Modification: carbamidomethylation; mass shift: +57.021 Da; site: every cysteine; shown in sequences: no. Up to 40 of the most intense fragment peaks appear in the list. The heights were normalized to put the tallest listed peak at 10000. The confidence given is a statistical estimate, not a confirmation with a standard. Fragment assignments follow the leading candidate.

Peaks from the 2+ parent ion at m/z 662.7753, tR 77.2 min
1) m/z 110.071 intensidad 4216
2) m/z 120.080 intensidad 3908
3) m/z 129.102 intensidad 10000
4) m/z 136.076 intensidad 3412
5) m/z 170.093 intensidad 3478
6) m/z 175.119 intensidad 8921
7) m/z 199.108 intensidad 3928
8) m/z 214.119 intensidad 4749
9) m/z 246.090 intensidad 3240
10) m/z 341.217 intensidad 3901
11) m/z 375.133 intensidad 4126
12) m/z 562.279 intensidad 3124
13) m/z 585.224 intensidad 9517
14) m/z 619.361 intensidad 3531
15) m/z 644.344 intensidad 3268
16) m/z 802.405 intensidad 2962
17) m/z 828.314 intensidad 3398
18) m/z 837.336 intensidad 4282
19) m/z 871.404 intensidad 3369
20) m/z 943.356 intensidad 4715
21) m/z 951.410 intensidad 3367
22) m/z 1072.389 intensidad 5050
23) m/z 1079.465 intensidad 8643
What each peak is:
* 175.119 = y1 +R
* 562.279 = y4 +ICN
* 837.336 = y6 +CD
* 1079.465 = y8 +EI
* 246.090 = b2 +NM
* 375.133 = b3 +E
Match: NMEICDICNR, 0.99
Mods: only the fixed ones
Calculated mass: 1323.5370 Da
Precursor error: -0.7 ppm
Backbone bonds with an ion: 5 of 9
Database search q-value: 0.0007
Measured neutral mass: 1323.536 Da
Residues the ladder does not order: N1-M2, C5-D6, I7-N9

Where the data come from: Cleaved with trypsin. The mass spectrometer was Q Exactive.